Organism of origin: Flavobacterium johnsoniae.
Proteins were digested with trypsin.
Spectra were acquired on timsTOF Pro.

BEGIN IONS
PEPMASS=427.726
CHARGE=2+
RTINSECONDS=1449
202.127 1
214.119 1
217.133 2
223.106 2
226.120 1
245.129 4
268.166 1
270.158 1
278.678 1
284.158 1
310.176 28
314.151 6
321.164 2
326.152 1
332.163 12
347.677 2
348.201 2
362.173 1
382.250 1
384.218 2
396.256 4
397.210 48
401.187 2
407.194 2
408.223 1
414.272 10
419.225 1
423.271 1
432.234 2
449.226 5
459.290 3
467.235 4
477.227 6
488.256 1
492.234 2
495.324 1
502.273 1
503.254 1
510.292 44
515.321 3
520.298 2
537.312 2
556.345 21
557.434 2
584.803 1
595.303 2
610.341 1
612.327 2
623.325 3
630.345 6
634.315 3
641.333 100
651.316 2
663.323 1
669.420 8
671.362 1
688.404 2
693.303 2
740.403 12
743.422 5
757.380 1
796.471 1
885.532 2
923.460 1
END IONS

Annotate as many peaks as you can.
214.119 b3+; 310.176 y2+; 314.151 internal-MIS-H2O; 332.163 internal-MIS; 397.210 y3+; 510.292 y4+; 623.325 y5-H2O+; 641.333 y5+; 740.403 y6+

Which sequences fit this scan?
GGVMISYK (99%)

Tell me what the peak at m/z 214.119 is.
The ion at m/z 214.119 is b3+, corresponding to the first 3 residues (GGV), charge 1+.

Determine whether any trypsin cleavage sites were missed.
Count: 0.

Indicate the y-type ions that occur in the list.
y2, y3, y4, y5 and y6.

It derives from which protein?
DUF3575 domain-containing protein (BKM63_15070, A0A1J7BQP0), residues 176 to 183 (other genes whose proteins hold it: 1).